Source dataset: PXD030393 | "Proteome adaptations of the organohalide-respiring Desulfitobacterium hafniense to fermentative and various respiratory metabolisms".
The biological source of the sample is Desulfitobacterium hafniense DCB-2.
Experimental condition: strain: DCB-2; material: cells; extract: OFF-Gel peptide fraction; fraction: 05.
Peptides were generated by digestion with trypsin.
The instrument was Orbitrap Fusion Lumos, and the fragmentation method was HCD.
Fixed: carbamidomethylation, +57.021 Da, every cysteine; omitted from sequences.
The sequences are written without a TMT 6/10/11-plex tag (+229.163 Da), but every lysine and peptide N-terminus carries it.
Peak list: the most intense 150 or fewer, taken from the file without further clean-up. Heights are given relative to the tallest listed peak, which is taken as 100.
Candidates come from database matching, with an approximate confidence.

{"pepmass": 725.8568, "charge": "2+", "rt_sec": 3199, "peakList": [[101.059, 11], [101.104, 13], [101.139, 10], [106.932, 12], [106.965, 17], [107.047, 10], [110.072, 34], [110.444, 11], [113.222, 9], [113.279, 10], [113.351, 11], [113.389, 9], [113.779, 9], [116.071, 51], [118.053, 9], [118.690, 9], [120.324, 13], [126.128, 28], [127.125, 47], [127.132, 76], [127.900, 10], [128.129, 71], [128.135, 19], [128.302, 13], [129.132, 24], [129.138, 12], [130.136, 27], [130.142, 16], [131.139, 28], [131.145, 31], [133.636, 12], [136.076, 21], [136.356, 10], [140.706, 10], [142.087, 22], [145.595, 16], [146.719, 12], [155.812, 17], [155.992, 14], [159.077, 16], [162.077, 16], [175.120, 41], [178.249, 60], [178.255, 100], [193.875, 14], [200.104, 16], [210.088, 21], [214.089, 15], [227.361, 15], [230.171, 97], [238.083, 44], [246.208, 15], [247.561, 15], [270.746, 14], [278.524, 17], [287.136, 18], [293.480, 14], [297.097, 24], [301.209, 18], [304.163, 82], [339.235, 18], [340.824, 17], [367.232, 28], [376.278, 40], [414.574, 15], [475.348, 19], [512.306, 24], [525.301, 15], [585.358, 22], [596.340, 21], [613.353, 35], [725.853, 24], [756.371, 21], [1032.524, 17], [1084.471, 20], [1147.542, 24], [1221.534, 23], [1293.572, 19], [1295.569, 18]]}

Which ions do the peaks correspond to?
y1 +R at 175.12, y2 +E at 304.16, y9 at 1084.47, b1 +H at 367.23, b3 +SA at 525.30, b4 +A at 596.34, b5 +C at 756.37, b7 +YI at 1032.52, b8 +D at 1147.54, y2-NH3 at 287.14, a1 at 339.24, precursor++ at 725.85, Imm-H at 110.07, Imm-Y at 136.08, cleaved tag at 230.17, reporter ion at 126.13, reporter ion at 127.13, reporter ion at 127.13, reporter ion at 128.13, reporter ion at 128.14, reporter ion at 129.13, reporter ion at 129.14, reporter ion at 130.14, reporter ion at 130.14, reporter ion at 131.14, reporter ion at 131.15

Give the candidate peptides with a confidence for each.
HSAACYIDER
Certainty: 99%

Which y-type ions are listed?
y1, y2 and y9.

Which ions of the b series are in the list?
b1, b3, b4, b5, b7 and b8.

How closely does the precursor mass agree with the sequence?
The deviation from the calculated m/z of 725.8510 is +8.1 ppm.